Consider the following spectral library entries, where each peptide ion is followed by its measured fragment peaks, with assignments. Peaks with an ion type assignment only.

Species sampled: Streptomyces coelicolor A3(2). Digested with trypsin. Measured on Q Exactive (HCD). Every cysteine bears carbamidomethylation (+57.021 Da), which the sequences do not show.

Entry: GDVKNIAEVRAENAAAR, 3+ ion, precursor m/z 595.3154
(1140.572 : 4) = y11-NH3
(1069.534 : 5) = y10-NH3
(756.911 : 32) = y14²⁺
(748.904 : 4) = y14-NH3²⁺ iso1
(748.398 : 2) = y14-NH3²⁺
(702.347 : 19) = y7
(693.364 : 100) = y13²⁺ iso1
(692.864 : 85) = y13²⁺
(635.840 : 34) = y12²⁺
(633.322 : 2) = b12-NH3²⁺
(631.311 : 3) = y6
(579.301 : 39) = y11²⁺
(543.785 : 2) = y10²⁺
(502.269 : 10) = y5
(479.262 : 46) = y9²⁺
(229.129 : 3) = y2-NH3
(228.169 : 5) = VK internal
(228.133 : 11) = NI internal
(201.086 : 4) = AE internal
(200.138 : 27) = NI-CO internal
(185.127 : 3) = IA internal
(175.118 : 46) = y1
(173.091 : 2) = AE-CO internal
(173.054 : 3) = b2
(158.091 : 13) = y1-NH3
(112.086 : 9) = immonium R-NH3
(102.055 : 3) = immonium E
Estimated confidence: 99%